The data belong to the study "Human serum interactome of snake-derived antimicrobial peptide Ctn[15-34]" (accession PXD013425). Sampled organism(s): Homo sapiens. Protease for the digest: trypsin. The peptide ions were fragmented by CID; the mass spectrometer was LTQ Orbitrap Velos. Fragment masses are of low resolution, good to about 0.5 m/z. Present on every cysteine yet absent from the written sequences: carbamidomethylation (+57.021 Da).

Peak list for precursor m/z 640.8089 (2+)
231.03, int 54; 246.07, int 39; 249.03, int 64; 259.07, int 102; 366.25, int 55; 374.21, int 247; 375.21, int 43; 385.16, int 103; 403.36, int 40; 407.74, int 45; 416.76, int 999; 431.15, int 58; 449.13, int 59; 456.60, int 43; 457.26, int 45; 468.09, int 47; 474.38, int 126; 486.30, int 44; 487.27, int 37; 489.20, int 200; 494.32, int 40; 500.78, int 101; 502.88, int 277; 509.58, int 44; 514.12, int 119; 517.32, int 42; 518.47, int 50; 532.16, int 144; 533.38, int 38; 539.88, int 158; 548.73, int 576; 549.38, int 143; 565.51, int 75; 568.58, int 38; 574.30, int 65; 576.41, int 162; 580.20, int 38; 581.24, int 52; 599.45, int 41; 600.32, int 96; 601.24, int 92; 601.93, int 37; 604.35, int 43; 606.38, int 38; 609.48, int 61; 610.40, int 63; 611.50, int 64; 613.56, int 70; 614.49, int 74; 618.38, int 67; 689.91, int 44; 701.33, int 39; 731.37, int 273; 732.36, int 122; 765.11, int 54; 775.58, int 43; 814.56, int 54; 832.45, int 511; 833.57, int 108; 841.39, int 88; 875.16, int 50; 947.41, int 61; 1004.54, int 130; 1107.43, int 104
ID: EFGN[Deamidated]TLEDKAR 99%
Formula: C54H85N15O21
Calculated mass: 1279.6044 Da
Precursor mass error: -0.9 ppm
Bond coverage: 9 of 10
Protein's organism: Homo sapiens
Stretches of unproven order: A10-R11
Assignments: y2 at 246.07; a2 at 249.03; b2-18 at 259.07; y6^2 at 366.25; y3 at 374.21; y3 13C at 375.21; y7^2 at 416.76; b4-18 at 431.15; b4 at 449.13; y8^2 at 474.38; y4 at 489.20; y9^2 at 502.88; b5-18 at 532.16; y10^2 at 576.41; y5-18 at 600.32; y5 at 618.38; y6 at 731.37; y6 13C at 732.36; y7 at 832.45; y7 13C at 833.57; y8 at 947.41; y9 at 1004.54